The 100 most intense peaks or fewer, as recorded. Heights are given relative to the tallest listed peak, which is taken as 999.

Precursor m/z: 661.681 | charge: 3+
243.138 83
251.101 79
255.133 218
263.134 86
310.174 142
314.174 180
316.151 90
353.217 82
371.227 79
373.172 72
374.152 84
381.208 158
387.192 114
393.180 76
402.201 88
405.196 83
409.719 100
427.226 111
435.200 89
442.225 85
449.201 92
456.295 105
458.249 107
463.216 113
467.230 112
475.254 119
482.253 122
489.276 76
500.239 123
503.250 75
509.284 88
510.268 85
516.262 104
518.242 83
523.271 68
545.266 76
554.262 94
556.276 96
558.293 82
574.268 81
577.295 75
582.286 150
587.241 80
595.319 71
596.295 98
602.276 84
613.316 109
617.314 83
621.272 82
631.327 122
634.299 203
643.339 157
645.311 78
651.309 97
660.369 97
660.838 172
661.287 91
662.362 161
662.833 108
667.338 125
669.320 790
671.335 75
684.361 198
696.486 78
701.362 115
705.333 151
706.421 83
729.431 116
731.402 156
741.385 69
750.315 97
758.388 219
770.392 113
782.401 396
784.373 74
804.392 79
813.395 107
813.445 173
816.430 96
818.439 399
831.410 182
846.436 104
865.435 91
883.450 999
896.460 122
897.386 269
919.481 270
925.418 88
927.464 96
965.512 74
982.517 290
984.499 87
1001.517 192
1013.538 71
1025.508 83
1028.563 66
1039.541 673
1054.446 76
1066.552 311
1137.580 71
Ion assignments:
310.174 y2
381.208 y3
582.286 y5
669.320 y6
782.401 y7
883.450 y8
442.225 y8(2+)
982.517 y9
1039.541 y10
316.151 b3
518.242 b5
631.327 b6
831.410 b8
1001.517 b10
651.309 y6-H2O
865.435 y8-H2O
500.239 b5-H2O
613.316 b6-H2O
684.361 b7-H2O
813.395 b8-H2O
371.227 internal LGVT
First choice: SVETTLAELGVTLSNSAYK (confident)
Mods: none; Theoretical neutral mass: 1982.0208 Da; Intensity explained: 37%; Bond coverage: 12 of 18; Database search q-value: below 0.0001; Measured neutral mass: 1982.021 Da; Residues the ladder does not order: S1-E3, A7-E8, N15-S16, Y18-K19

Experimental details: In terms of species, the sample is from Arabidopsis thaliana. Enzyme: trypsin. MS instrument: maXis.